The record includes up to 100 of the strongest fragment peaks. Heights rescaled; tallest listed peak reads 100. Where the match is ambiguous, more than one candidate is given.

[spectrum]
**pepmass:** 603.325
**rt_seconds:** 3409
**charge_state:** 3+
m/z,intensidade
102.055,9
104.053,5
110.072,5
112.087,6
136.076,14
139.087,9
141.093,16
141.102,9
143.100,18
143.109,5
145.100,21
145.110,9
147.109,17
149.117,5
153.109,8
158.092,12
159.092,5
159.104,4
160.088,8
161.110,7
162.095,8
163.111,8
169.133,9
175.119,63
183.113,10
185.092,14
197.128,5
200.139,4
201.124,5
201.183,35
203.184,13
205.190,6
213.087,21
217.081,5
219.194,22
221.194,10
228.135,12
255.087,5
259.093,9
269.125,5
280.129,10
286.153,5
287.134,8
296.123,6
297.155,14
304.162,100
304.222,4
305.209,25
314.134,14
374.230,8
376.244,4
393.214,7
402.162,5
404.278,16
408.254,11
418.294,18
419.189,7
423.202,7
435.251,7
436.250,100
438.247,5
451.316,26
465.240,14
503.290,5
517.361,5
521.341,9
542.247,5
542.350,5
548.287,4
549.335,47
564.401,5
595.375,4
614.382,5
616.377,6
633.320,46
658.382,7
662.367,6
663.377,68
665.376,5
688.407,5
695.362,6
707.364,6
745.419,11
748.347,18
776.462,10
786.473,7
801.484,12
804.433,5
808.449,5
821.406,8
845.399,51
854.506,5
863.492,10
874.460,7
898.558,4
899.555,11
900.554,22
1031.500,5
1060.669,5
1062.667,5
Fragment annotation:
175.119: y1
503.290: y4
616.377: y5
745.419: y6
874.460: y7
465.240: b1
707.364: b3
821.406: b4
158.092: y1-NH3
102.055: imm. E
112.087: imm. R-NH3
305.209: intact tag
Peptide: (+304.21)-C(+57.02)IENLEELQSLR
Conf.: 90%
Modified residues: an iTRAQ 8-plex tag on the N-terminus and carbamidomethylation on C1
Formula: C69[13C]7H130N21[15N]O26S
Calculated monoisotopic mass: 1806.9453 Da
Share of listed intensity explained: 13%
Backbone bonds with an ion: 8 of 11
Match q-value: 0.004
Source protein: Protein phosphatase 1 regulatory subunit 7 (PPP1R7, Q15435)
Residues: 112-123
Species: Homo sapiens
Observed mass: 1806.953 Da
Stretches of unproven order: I2-E3, Q9-L11
Probably mixed in: (+304.21)-MINLSVPDTIDER, 3+, precursor 602.99. Ions: y2 304.162, y3 419.189, b2 549.335, y5 633.320, b3 663.377, y6 748.347, b4 776.462, y7 845.399, b5 863.492, y9 1031.500

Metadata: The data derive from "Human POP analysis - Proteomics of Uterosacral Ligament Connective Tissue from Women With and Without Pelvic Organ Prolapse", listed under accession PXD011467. Sample organism: Homo sapiens. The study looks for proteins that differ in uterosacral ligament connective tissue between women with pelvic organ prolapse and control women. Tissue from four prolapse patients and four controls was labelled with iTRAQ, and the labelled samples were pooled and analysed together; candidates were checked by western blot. Conditions of this sample: material: uterosacral ligament connective tissue. The protease used was trypsin. Instrument used: Q Exactive.